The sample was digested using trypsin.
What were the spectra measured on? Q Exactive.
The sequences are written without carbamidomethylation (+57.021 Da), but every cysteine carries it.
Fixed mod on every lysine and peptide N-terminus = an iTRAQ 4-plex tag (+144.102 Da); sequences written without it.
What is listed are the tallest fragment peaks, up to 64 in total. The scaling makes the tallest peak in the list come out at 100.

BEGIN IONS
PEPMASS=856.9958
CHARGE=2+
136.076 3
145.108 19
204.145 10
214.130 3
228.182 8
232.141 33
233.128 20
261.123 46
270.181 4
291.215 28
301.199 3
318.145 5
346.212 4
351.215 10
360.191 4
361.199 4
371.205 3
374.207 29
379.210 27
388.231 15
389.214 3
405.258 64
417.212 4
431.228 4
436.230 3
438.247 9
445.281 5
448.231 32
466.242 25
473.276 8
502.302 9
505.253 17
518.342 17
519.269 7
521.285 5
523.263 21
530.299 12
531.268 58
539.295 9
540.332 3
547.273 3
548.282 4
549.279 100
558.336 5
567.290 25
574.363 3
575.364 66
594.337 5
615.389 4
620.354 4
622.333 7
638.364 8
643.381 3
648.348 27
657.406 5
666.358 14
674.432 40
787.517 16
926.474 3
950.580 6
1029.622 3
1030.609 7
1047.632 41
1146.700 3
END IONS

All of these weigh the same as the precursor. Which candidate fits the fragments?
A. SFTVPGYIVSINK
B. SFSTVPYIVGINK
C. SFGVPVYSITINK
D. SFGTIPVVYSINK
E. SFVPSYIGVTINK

Choice B (SFSTVPYIVGINK).

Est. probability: 99%
Ions assigned: 291.215 [y1+]; 405.258 [y2+]; 518.342 [y3+]; 575.364 [y4+]; 674.432 [y5+]; 787.517 [y6+]; 950.580 [y7+]; 1047.632 [y8+]; 1146.700 [y9+]; 232.141 [b1+]; 379.210 [b2+]; 466.242 [b3+]; 567.290 [b4+]; 666.358 [b5+]; 926.474 [b7+]; 388.231 [y2-NH3+]; 558.336 [y4-NH3+]; 657.406 [y5-NH3+]; 1030.609 [y8-NH3+]; 361.199 [b2-H2O+]; 448.231 [b3-H2O+]; 549.279 [b4-H2O+]; 648.348 [b5-H2O+]; 204.145 [a1+]; 351.215 [a2+]; 438.247 [a3+]; 539.295 [a4+]; 638.364 [a5+]; 233.128 [int. PY-CO]; 261.123 [int. PY]; 270.181 [int. IVG]; 360.191 [int. VPY]; 374.207 [int. PYI]; 473.276 [int. VPYI]; 530.299 [int. PYIVG]; 643.381 [int. PYIVGI]; 136.076 [immonium Y]; 145.108 [tag ion]